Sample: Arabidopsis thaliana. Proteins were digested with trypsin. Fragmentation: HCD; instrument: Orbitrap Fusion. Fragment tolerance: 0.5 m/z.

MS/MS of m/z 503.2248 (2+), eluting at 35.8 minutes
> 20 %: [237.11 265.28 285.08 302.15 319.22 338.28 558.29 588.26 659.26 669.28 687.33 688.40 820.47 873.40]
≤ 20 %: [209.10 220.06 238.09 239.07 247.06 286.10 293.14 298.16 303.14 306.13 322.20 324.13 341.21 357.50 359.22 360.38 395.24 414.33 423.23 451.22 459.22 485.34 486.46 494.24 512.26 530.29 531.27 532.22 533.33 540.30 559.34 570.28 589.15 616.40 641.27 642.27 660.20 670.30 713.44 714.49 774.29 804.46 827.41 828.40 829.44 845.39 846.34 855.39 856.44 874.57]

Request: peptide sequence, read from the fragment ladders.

Precursor neutral mass is 1004.435 Da (m/z 503.2248, charge state 2+).

The b series is read from the N-terminus and starts from a proton (1.007):
b2 237.11: +236.10 = tentatively H + V, order unknown
b3 338.28: +101.17 = T
b4 395.24: +56.96 = G
b5 558.29: +163.05 = Y
b6 687.33: +129.04 = E
b7 873.40: +186.07 = W
Whole peptide (MH+, less water) minus the last b ion: 114.03 = N

From these steps alone: <gap 236.10>TGYEWN.

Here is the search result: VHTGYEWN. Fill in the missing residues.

236.10 = VH (calculated 236.127)
Calculated mass 1004.435 Da; observed 1004.435 Da.

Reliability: 0.99
Annotation:
  319.22 y2
  237.11 b2
  338.28 b3
  395.24 b4
  558.29 b5
  687.33 b6
  873.40 b7
  302.15 y2-NH3
  540.30 b5-H2O
  669.28 b6-H2O
  855.39 b7-H2O
  209.10 a2
  494.24 p-H2O++
  559.34 b5 isotope
  670.30 b6-H2O isotope
  688.40 b6 isotope
  856.44 b7-H2O isotope
  874.57 b7 isotope